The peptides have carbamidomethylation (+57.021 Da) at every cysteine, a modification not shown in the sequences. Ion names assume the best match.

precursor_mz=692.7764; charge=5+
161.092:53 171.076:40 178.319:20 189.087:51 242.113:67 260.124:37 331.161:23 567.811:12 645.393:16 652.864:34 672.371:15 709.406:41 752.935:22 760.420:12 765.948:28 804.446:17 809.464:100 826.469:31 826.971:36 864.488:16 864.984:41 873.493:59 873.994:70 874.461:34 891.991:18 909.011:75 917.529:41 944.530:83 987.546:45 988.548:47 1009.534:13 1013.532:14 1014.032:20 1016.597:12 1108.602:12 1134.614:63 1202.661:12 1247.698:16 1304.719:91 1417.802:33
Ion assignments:
752.935: b13 2+
826.469: b14 2+
826.971: b14 2+ isotope
891.991: b15 2+
1009.534: y9
1013.532: b17 2+
1014.032: b17 2+ isotope
1108.602: y10
Leading candidate: LIDRPIRPLFPEGFMNEVQVVCTVVSTSKK (confidence 0.60) / something else (confidence 0.40)
Precursor neutral mass: 3458.846 Da
Probably co-isolated: TSAAQSLIGLFLNDQELKK, charge 3, m/z 692.72; its peaks: b2 189.087, b3 260.124, b4 331.161, y5 645.393, y6 760.420, y7 874.461, y8 987.546, y9 1134.614, y10 1247.698, y11 1304.719, y12 1417.802

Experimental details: Immunoprecipitation with anti-THP+EHP antibody; urea denaturation, TCEP reduction, chloroacetamide alkylation, PNGase F deglycosylation, trypsin/LysC or chymotrypsin digestion, C18 cleanup; Orbitrap Fusion Lumos (CID or EThcD) or Exploris 480 with FAIMS. Recorded for this sample: organism: Homo sapiens; method: Orbitrap Fusion Lumos, trypsin digest, EThcD. Digest: trypsin. Precursors were fragmented using HCD.